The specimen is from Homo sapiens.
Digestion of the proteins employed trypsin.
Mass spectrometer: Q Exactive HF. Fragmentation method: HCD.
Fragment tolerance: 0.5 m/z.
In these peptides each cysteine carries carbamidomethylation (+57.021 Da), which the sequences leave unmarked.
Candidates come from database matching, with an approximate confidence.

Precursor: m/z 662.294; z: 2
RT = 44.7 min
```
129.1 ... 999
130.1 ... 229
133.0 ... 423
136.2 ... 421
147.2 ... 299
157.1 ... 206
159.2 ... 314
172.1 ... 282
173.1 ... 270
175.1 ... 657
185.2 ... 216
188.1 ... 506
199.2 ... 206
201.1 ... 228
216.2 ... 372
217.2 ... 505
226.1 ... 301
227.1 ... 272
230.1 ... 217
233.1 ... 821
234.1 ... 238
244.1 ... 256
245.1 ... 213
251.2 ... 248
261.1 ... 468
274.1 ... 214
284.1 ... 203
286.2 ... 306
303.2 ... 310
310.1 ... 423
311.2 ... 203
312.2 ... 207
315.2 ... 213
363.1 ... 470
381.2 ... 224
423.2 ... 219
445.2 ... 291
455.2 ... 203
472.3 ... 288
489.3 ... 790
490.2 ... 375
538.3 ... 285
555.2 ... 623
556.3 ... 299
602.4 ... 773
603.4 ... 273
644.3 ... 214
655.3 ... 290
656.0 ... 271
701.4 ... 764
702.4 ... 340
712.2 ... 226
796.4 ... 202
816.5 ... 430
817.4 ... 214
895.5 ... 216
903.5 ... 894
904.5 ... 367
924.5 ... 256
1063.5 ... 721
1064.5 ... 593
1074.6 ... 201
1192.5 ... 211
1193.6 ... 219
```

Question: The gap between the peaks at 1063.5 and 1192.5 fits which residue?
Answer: Observed difference: 129.0. Matching residue: glutamate (E). Residue mass: 129.0.

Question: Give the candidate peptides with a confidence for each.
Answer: MECSDVIWQR
Probability correct: 0.99
Not ruled out: -

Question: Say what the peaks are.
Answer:
y1-H2O	157.1
immonium W	159.2
y1	175.1
a2	233.1
b2-NH3	244.1
b2	261.1
y2	303.2
y3-NH3	472.3
y3	489.3
y4	602.4
y4 isotope	603.4
y5	701.4
y5 isotope	702.4
y6	816.5
y6 isotope	817.4
y7	903.5
y7 isotope	904.5
y8	1063.5
y8 isotope	1064.5
y9	1192.5

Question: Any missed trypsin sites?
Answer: None were missed.

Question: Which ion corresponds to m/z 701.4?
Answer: The peak at m/z 701.4 is y5: the last 5 residues (VIWQR), charge 1+.

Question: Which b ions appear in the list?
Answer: b2.

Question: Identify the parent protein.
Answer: LanC-like protein 2 (LANCL2, Q9NS86), residues 348 to 357.